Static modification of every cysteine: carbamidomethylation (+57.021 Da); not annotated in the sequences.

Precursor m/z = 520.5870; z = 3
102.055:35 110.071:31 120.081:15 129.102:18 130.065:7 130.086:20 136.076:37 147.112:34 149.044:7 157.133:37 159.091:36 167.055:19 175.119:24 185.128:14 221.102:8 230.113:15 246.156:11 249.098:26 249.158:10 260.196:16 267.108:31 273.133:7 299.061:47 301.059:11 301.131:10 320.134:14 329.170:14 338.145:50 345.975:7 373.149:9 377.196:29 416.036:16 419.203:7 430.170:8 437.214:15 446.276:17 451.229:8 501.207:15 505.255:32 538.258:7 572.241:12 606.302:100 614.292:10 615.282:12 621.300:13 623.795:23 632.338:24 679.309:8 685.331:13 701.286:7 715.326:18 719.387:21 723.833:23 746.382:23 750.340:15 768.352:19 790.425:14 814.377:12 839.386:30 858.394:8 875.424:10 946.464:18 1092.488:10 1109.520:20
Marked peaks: 147.112 [y(1) +K], 260.196 [y(2) +I], 446.276 [y(3) +W], 632.338 [y(5) +GE], 746.382 [y(6) +N], 875.424 [y(7) +E], 946.464 [y(8) +A], 1109.520 [y(9) +Y], 623.795 [y(10)^2 +H], 723.833 [y(12)^2 +AE], 185.128 [b(2) +LA], 451.229 [b(4) +EH], 614.292 [b(5) +Y], 685.331 [b(6) +A], 814.377 [b(7) +E], 129.102 [y(1)-H2O], 130.086 [y(1)-NH3], 858.394 [y(7)-NH3], 1092.488 [y(9)-NH3], 615.282 [y(10)-NH3^2], 679.309 [y(11)-H2O^2], 715.326 [y(12)-NH3^2], 157.133 [a(2)], 320.134 [int. AEH-H2O], 338.145 [int. AEH], 373.149 [int. GEW], 430.170 [int. EHY], 501.207 [int. AEHY], 102.055 [immonium E], 110.071 [immonium H], 136.076 [immonium Y], 159.091 [immonium W]
Suggested sequence: LAEHYAENGEWIK - 99%
PTMs: none
Elemental formula: C71H102N18O22
Precursor mass error: -1.6 ppm
Intensity explained: 51%
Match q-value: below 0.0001
Observed mass: 1558.739 Da
Residues whose order the peaks leave open: G9-E10

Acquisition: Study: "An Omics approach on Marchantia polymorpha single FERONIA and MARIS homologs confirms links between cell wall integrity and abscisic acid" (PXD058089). The sample under study is from Marchantia polymorpha. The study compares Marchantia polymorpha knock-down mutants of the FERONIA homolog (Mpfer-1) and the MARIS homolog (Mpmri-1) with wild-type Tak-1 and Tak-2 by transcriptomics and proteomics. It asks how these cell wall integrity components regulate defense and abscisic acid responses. Conditions of this sample: run type: fraction series; material: thallus with rhizoids; pooled conditions: Tak-1, Tak-2, Mpfer-1, Mpmri-1; extract: strong cation exchange fractionation; fraction: SCX fraction 8. The enzyme used for digestion was trypsin. Instrument: Q Exactive Plus (fragmentation by HCD).